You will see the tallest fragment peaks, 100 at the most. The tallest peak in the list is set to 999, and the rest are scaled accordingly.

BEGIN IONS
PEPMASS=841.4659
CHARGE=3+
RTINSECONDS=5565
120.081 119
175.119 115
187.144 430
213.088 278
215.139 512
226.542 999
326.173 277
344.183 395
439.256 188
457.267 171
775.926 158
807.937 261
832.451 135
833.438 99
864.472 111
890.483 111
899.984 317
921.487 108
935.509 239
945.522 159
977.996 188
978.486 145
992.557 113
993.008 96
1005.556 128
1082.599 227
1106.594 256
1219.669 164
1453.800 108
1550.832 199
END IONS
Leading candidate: ITPDLLAALGTSSTVHLQSLSLER [90%]
Modifications: none; Calculated monoisotopic mass: 2521.3752 Da; Precursor error: +0.3 ppm; Protein: Uncharacterized protein (FOMPIDRAFT_1138867, S8EN94); Position in protein: 421-444; Residues the ladder does not order: I1-T2, P3-L6, G10-V15, Q18-E23
Ions assigned: 175.119 -> y1, 187.144 -> a2, 213.088 -> int(PD), 215.139 -> b2, 326.173 -> int(PDL), 344.183 -> y6-NH3^2+, 439.256 -> int(PDLL), 807.937 -> y15^2+, 832.451 -> y7, 864.472 -> y16^2+, 899.984 -> y17^2+, 935.509 -> y18^2+, 945.522 -> y8, 1082.599 -> y9
Apparently also in the isolation window: TLELIDTTSPYALTGAIFAQDRK (3+), giving 457.267 -> b4, 1005.556 -> y9, 1106.594 -> y10, 1550.832 -> y14

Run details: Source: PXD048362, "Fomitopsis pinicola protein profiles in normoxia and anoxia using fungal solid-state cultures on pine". The analysed material came from Fomitopsis pinicola. Digestion was done with trypsin. Run on Orbitrap Exploris 480.